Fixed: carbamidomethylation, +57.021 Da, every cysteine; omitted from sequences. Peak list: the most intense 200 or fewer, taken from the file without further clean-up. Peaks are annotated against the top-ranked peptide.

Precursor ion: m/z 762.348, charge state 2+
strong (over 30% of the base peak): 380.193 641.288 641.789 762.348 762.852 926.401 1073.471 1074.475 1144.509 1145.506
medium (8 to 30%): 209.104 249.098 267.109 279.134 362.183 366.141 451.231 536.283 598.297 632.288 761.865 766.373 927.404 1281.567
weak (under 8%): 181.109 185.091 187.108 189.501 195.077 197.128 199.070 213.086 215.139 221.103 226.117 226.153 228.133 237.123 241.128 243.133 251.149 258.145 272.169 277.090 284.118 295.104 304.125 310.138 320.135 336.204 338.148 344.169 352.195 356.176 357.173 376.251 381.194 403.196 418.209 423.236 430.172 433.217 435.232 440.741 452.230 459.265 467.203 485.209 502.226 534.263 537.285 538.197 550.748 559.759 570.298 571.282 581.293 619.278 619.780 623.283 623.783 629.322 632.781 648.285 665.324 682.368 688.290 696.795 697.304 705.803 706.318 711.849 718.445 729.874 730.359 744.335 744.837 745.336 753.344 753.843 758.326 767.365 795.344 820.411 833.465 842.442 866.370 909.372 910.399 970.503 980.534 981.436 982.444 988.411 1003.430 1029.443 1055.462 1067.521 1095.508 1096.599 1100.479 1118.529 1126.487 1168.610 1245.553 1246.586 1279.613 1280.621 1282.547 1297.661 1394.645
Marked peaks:
int. HA-28 181.109
int. HA 209.104
a2 215.139
b2 243.133
int. EH-18 249.098
int. EH 267.109
y2 279.134
int. EHA-18 320.135
int. EHA 338.148
a3 352.195
b3-18 362.183
b3 380.193
b3+i 381.194
y3-17 418.209
a4 423.236
b4-18 433.217
y3 435.232
b4 451.231
b4+i 452.230
y4 536.283
y4+i 537.285
int. FCTE 538.197
a5 570.298
b5 598.297
b10^2 623.283
b10^2+i 623.783
y10-18^2 632.288
y10-17^2 632.781
y10^2 641.288
y10^2+i 641.789
y5 665.324
y11-18^2 696.795
y11-17^2 697.304
y11^2 705.803
parent-18^2 753.344
parent-18^2+i 753.843
b6 758.326
parent^2 762.348
parent^2+i 762.852
y6 766.373
y7-17 909.372
y7 926.401
y7+i 927.404
b8 988.411
y8-18 1055.462
y8 1073.471
y8+i 1074.475
y9-18 1126.487
y9 1144.509
y9+i 1145.506
b10 1245.553
y10 1281.567
Peptide call: LEHAFCTETRPY - fairly confident, 90%
Theoretical neutral mass: 1522.6875 Da
Share of listed intensity explained: 83%
Bonds covered: 10 of 11
Protein: Methylthioribose-1-phosphate isomerase (MRI1, Q9BV20)
Precursor neutral mass: 1522.681 Da

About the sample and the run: The sample under study is from Homo sapiens. Experimental condition: run type: fraction series; material: cell lysate tryptic digest; method: 2D SCX-RP UHPLC-MS/MS, short gradients; fraction: SCX 50 mM salt step. Ion dissociation was performed by HCD.